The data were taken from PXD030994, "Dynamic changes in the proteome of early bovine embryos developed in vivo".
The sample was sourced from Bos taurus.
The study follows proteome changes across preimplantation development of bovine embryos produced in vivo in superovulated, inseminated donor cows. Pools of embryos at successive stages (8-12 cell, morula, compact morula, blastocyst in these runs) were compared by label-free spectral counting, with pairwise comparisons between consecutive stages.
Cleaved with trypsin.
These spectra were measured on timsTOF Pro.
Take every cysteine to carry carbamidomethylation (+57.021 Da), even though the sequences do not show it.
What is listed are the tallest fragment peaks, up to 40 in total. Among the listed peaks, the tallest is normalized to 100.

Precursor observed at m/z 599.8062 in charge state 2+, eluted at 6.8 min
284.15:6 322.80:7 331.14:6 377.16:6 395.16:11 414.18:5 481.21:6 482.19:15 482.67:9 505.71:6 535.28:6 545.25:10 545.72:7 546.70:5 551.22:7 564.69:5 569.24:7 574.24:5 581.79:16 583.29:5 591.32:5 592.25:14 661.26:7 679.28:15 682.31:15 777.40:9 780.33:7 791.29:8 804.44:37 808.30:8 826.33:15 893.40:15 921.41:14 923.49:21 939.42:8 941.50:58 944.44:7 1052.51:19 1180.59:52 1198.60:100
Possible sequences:
* EQHSQSELLK [99%]
Elemental formula: C50H83N15O19 | Calculated monoisotopic mass: 1197.5990 Da | Backbone bonds with an ion: 7 of 9 | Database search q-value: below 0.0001 | Protein match: Tetratricopeptide repeat protein 1 (TTC1, Q3ZBR5) | Species: Bos taurus | Neutral mass: 1197.598 Da
What each peak is: b3-18 = 377.16, b3 = 395.16, b4 = 482.19, y9^2 = 535.28, b5-18 = 592.25, b6-18 = 679.28, y7 = 804.44, b7-18 = 808.30, b7 = 826.33, b8-18 = 921.41, y8-18 = 923.49, b8 = 939.42, y8 = 941.50, b9 = 1052.51, prec = 1198.60